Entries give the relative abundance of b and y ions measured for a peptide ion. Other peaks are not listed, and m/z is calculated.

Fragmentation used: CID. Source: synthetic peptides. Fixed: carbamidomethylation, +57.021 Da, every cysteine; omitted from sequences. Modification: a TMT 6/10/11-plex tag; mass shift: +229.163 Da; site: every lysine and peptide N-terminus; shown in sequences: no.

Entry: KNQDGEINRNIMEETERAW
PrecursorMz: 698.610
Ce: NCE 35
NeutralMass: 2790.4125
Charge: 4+
mass: [276.13, 294.22, 351.24, 415.27, 432.24, 472.78, 501.29, 505.29, 516.91, 526.23, 543.30, 554.61, 561.28, 565.81, 581.00, 582.77, 587.43, 616.63, 622.36, 624.68, 654.97, 662.33, 667.69, 679.38, 701.47, 710.71, 717.84, 735.67, 744.39, 757.43, 774.86, 787.40, 791.37, 814.45, 829.53, 831.41, 839.44, 863.11, 870.99, 895.93, 920.41, 924.44, 936.51, 944.56, 981.95, 1001.03, 1001.58, 1051.45, 1065.55, 1103.00, 1116.08, 1164.54, 1180.60, 1278.58]
h: [1, 6, 9, 13, 13, 100, 7, 19, 1, 4, 16, 3, 6, 31, 10, 3, 9, 3, 23, 20, 7, 33, 34, 16, 4, 39, 4, 6, 14, 6, 6, 51, 23, 3, 4, 37, 4, 13, 3, 3, 16, 100, 6, 6, 13, 3, 4, 17, 3, 10, 1, 6, 3, 7]
ion: ["y_2", "b_1^2", "b_2^2", "b_3^2", "y_3", "b_4^2", "b_5^2", "b_9^3", "y_12^3", "y_8^2", "b_10^3", "y_13^3", "y_4", "b_6^2", "b_11^3", "y_9^2", "b_1", "y_15^3", "b_7^2", "b_12^3", "y_16^3", "y_5", "b_13^3", "b_8^2", "b_2", "b_14^3", "y_11^2", "y_18^3", "b_15^3", "b_9^2", "y_12^2", "b_16^3", "y_6", "b_10^2", "b_3", "y_13^2", "b_17^3", "b_18^3", "b_11^2", "y_14^2", "y_7", "y_15^2", "b_12^2", "b_4", "y_16^2", "b_13^2", "b_5", "y_8", "b_14^2", "y_18^2", "b_15^2", "y_9", "b_16^2", "y_10"]

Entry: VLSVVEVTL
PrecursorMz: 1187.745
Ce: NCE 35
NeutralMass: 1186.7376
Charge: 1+
mass: [442.32, 529.35, 628.42, 727.49, 856.53, 955.60, 1056.65]
h: [6, 10, 20, 28, 76, 100, 48]
ion: ["b_2", "b_3", "b_4", "b_5", "b_6", "b_7", "b_8"]

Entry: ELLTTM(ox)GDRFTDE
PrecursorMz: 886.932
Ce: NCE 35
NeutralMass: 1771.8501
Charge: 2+
mass: [359.21, 472.30, 585.38, 631.83, 667.30, 686.43, 755.89, 782.33, 813.41, 1106.56]
h: [5, 10, 10, 5, 20, 5, 5, 10, 100, 10]
ion: ["b_1", "b_2", "b_3", "b_9^2", "y_5", "b_4", "b_11^2", "y_6", "b_12^2", "b_8"]

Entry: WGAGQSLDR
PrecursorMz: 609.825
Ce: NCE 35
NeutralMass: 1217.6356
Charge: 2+
mass: [175.12, 290.15, 403.23, 416.25, 473.27, 490.26, 544.31, 618.32, 675.34, 729.39, 746.38, 803.40, 816.42, 929.50, 1044.53]
h: [14, 2, 3, 26, 18, 6, 27, 5, 14, 28, 12, 71, 24, 16, 100]
ion: ["y_1", "y_2", "y_3", "b_1", "b_2", "y_4", "b_3", "y_5", "y_6", "b_5", "y_7", "y_8", "b_6", "b_7", "b_8"]

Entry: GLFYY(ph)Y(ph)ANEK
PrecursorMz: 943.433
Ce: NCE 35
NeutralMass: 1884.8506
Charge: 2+
mass: [287.19, 376.28, 400.28, 505.32, 547.34, 619.36, 670.26, 690.40, 710.41, 743.80, 800.34, 933.43, 953.44, 1176.46, 1196.47, 1267.50, 1339.52, 1381.55, 1486.59, 1510.59, 1599.67]
h: [25, 73, 100, 36, 84, 33, 2, 20, 53, 6, 4, 19, 9, 33, 20, 29, 53, 31, 93, 69, 10]
ion: ["b_1", "y_1", "b_2", "y_2", "b_3", "y_3", "y_7^2", "y_4", "b_4", "y_8^2", "y_9^2", "y_5", "b_5", "y_6", "b_6", "b_7", "y_7", "b_8", "y_8", "b_9", "y_9"]

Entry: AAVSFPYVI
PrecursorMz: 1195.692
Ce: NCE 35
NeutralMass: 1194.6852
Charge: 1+
mass: [372.24, 471.31, 491.29, 558.34, 638.35, 705.41, 802.47, 965.53, 1064.60]
h: [12, 26, 2, 33, 1, 74, 4, 33, 100]
ion: ["b_2", "b_3", "y_4", "b_4", "y_5", "b_5", "b_6", "b_7", "b_8"]

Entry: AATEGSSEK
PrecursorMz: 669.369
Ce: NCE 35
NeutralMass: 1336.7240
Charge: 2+
mass: [301.21, 372.24, 376.28, 433.23, 473.29, 483.75, 505.32, 519.27, 592.35, 602.33, 659.36, 679.38, 736.40, 746.39, 833.42, 865.45, 962.46, 966.49, 1037.53]
h: [39, 29, 45, 2, 27, 1, 14, 1, 24, 78, 32, 8, 100, 11, 8, 34, 32, 48, 44]
ion: ["b_1", "b_2", "y_1", "y_6^2", "b_3", "y_7^2", "y_2", "y_8^2", "y_3", "b_4", "b_5", "y_4", "y_5", "b_6", "b_7", "y_6", "b_8", "y_7", "y_8"]

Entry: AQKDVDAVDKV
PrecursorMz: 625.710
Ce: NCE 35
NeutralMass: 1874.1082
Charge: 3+
mass: [301.21, 393.77, 429.27, 451.28, 475.34, 500.81, 558.33, 590.37, 593.85, 643.38, 689.44, 700.89, 723.93, 760.48, 787.96, 875.50, 901.55, 974.57, 1089.60, 1115.65]
h: [2, 2, 2, 61, 28, 8, 100, 6, 15, 9, 4, 43, 2, 31, 5, 6, 1, 12, 1, 1]
ion: ["b_1", "b_3^2", "b_2", "b_4^2", "y_2", "b_5^2", "b_6^2", "y_3", "b_7^2", "b_8^2", "y_4", "b_9^2", "y_9^2", "y_5", "y_10^2", "y_6", "b_4", "y_7", "y_8", "b_6"]

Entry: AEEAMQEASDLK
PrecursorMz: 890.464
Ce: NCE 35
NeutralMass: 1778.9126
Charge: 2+
mass: [301.21, 376.28, 430.25, 489.36, 559.29, 575.80, 604.39, 630.33, 675.84, 691.42, 761.37, 762.46, 1018.47, 1019.56, 1089.51, 1150.60, 1176.54, 1221.63, 1291.57, 1350.68, 1404.65, 1479.72]
h: [9, 27, 23, 98, 40, 5, 12, 31, 3, 19, 35, 43, 41, 28, 23, 19, 8, 28, 100, 11, 20, 9]
ion: ["b_1", "y_1", "b_2", "y_2", "b_3", "y_8^2", "y_3", "b_4", "y_10^2", "y_4", "b_5", "y_5", "b_7", "y_7", "b_8", "y_8", "b_9", "y_9", "b_10", "y_10", "b_11", "y_11"]

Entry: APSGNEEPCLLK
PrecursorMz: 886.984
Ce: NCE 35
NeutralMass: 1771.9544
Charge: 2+
mass: [301.21, 376.28, 485.29, 489.36, 602.44, 656.36, 736.88, 762.47, 785.40, 859.53, 914.44, 988.57, 1117.61, 1171.53, 1231.66, 1284.61, 1288.68, 1375.71, 1397.69, 1472.76]
h: [16, 22, 5, 11, 8, 5, 30, 3, 19, 100, 49, 19, 8, 5, 3, 11, 8, 3, 24, 62]
ion: ["b_1", "y_1", "b_3", "y_2", "y_3", "b_5", "y_11^2", "y_4", "b_6", "y_5", "b_7", "y_6", "y_7", "b_9", "y_8", "b_10", "y_9", "y_10", "b_11", "y_11"]

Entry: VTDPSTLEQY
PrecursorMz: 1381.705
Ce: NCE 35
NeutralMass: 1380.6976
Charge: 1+
mass: [430.29, 545.31, 642.37, 729.40, 830.45, 837.40, 943.53, 952.43, 1053.47, 1072.57, 1200.63]
h: [3, 100, 1, 6, 12, 25, 19, 2, 2, 45, 47]
ion: ["b_2", "b_3", "b_4", "b_5", "b_6", "y_7", "b_7", "y_8", "y_9", "b_8", "b_9"]

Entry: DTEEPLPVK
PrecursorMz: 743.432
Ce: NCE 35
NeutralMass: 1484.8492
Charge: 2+
mass: [345.20, 376.28, 446.24, 475.34, 571.34, 572.40, 575.29, 685.48, 704.33, 782.53, 801.38, 911.58, 914.47, 1011.52, 1040.62, 1110.59, 1141.67]
h: [18, 43, 9, 4, 9, 97, 44, 8, 100, 93, 14, 17, 59, 4, 6, 29, 18]
ion: ["b_1", "y_1", "b_2", "y_2", "y_8^2", "y_3", "b_3", "y_4", "b_4", "y_5", "b_5", "y_6", "b_6", "b_7", "y_7", "b_8", "y_8"]

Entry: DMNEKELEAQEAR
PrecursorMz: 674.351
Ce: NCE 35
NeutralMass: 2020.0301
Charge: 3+
mass: [246.16, 345.20, 375.20, 473.24, 476.24, 503.26, 538.79, 574.29, 590.28, 603.32, 651.86, 659.86, 703.34, 716.39, 719.32, 724.38, 759.90, 773.41, 816.42, 823.93, 838.93, 888.45, 923.97, 945.46]
h: [23, 9, 2, 4, 2, 1, 8, 20, 5, 23, 32, 23, 3, 4, 10, 46, 16, 3, 10, 32, 16, 100, 29, 5]
ion: ["y_2", "b_1", "y_3", "y_8^2", "b_2", "y_4", "b_5^2", "y_5", "b_3", "b_6^2", "y_9^2", "b_7^2", "y_6", "y_10^2", "b_4", "b_8^2", "b_9^2", "y_11^2", "y_7", "b_10^2", "y_12^2", "b_11^2", "b_12^2", "y_8"]

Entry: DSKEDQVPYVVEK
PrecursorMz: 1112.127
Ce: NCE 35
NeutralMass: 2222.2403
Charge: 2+
mass: [345.20, 376.28, 505.32, 581.31, 604.39, 630.85, 703.46, 760.90, 789.49, 810.44, 859.97, 866.52, 896.52, 918.53, 924.49, 940.03, 963.57, 1033.56, 1062.64, 1161.62, 1190.70, 1260.68, 1305.73, 1434.77, 1520.80, 1619.87, 1718.94, 1847.98, 1879.06]
h: [2, 12, 13, 4, 17, 4, 6, 5, 4, 5, 3, 3, 2, 10, 5, 100, 78, 89, 8, 22, 37, 48, 9, 4, 5, 8, 7, 8, 3]
ion: ["b_1", "y_1", "y_2", "b_6^2", "y_3", "b_7^2", "y_4", "b_9^2", "b_3", "b_10^2", "b_11^2", "y_5", "y_11^2", "b_4", "b_12^2", "y_12^2", "y_6", "b_5", "y_7", "b_6", "y_8", "b_7", "y_9", "y_10", "b_9", "b_10", "b_11", "b_12", "y_12"]